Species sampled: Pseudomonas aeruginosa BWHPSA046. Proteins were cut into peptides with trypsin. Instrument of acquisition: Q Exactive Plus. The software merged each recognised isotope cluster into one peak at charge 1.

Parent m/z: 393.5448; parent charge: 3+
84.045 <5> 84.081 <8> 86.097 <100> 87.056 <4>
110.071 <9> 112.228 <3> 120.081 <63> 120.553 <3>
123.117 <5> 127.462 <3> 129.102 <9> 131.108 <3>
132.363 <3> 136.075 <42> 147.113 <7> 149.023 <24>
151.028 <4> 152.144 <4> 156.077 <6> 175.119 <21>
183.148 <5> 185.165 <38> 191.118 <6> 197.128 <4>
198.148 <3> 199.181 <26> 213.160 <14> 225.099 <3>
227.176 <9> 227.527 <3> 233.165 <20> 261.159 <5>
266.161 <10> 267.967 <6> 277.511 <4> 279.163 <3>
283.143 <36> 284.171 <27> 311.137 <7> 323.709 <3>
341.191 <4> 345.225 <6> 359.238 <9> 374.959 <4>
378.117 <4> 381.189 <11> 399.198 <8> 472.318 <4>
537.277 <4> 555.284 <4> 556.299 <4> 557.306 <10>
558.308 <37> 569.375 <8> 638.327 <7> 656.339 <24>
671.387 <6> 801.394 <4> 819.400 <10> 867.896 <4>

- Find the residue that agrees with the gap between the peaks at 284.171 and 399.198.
  Gap 115.027: asparagine (N) with deamidation, residue mass 115.027.

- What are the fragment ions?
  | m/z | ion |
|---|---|
| 86.097 | Imm-L/I |
| 120.081 | Imm-F |
| 136.075 | Imm-Y |
| 185.165 | a2 |
| 283.143 | internal-FY-CO |
| 284.171 | y2 |
| 656.339 | y6 |
| 233.165 | internal-LF-CO |
| 213.160 | b2 |
| 381.189 | y3-H2O |
| 266.161 | y2-H2O |
| 819.400 | y7 |
| 129.102 | y1-H2O |
| 110.071 | Imm-H |
| 84.081 | Imm-K-NH3 |
| 399.198 | y3 |
| 311.137 | internal-FY |
| 147.113 | y1 |
| 638.327 | y6-H2O |
| 261.159 | internal-LF |
| 801.394 | y7-H2O |
| 555.284 | y5 |

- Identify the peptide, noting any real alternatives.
  VLFYTGVN(deam)HK
Probability correct: 0.99
Competing matches: none

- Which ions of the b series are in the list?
  b2.

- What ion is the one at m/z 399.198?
  The peak at m/z 399.198 comes from y3, that is, the last 3 residues (NHK), charge 1+.

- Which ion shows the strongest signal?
  The peak at m/z 86.097 is assigned to Imm-L/I, which represents the immonium ion of leucine or isoleucine.

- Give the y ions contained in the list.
  y1, y2, y3, y5, y6 and y7.